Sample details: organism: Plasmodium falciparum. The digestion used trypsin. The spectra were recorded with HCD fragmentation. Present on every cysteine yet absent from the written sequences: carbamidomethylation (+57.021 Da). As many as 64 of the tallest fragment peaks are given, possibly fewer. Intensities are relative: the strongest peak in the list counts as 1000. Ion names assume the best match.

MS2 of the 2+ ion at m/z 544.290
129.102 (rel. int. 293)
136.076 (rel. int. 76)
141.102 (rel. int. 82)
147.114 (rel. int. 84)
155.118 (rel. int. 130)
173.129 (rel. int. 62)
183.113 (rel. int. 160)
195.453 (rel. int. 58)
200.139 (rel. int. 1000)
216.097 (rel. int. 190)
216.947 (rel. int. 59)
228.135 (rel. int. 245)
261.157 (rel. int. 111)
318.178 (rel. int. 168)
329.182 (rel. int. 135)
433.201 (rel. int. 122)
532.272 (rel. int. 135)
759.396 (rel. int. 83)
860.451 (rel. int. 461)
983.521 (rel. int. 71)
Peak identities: {"147.11": "y1", "261.16": "y2", "318.18": "y3", "433.20": "y4", "532.27": "y5", "759.40": "y7", "860.45": "y8", "228.14": "b2", "329.18": "b3", "129.10": "y1-H2O", "200.14": "a2", "216.10": "internal TN"}
Best match: NITNIVDGNK
Est. probability: 0.99
PTMs: none
Explained intensity: 81%
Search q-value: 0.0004
Observed mass: 1086.565 Da
Order not fixed by the main ion series: N1-I2, N4-I5